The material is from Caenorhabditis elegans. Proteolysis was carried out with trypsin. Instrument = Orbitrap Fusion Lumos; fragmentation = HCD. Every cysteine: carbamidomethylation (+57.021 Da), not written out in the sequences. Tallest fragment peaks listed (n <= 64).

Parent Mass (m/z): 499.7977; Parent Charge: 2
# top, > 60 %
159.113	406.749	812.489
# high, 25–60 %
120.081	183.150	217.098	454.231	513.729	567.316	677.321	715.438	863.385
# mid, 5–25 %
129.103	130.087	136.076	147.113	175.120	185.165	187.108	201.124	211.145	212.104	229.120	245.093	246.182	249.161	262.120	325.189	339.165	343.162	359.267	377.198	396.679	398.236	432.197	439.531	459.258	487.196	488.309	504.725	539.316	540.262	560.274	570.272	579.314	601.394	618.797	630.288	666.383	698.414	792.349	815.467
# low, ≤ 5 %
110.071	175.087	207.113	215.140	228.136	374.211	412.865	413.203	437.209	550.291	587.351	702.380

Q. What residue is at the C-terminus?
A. Lysine (K)

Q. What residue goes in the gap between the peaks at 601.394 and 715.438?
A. The observed gap, 114.044, agrees with the residue mass of asparagine (N), 114.043.

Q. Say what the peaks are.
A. y1-H2O 129.103, y1-NH3 130.087, y1 147.113, a2 159.113, b2 187.108, y2 246.182, internal PNL 325.189, y3 359.267, y7-NH3++ 398.236, y7++ 406.749, internal PNLE 454.231, y4 488.309, internal PNLEI 567.316, y5 601.394, internal PNLEIV 666.383, y6-NH3 698.414, y6 715.438, y7 812.489

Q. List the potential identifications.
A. SVPNLEIVK
Match probability: 99%
Close rivals: -

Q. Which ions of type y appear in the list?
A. y1, y2, y3, y4, y5, y6 and y7.

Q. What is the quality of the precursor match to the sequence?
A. The deviation from the calculated m/z of 499.7977 is +0.1 ppm.

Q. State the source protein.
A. 26S rRNA (cytosine-C(5))-methyltransferase nsun-1 (nsun-1, Q9TYV5), residues 152 to 160.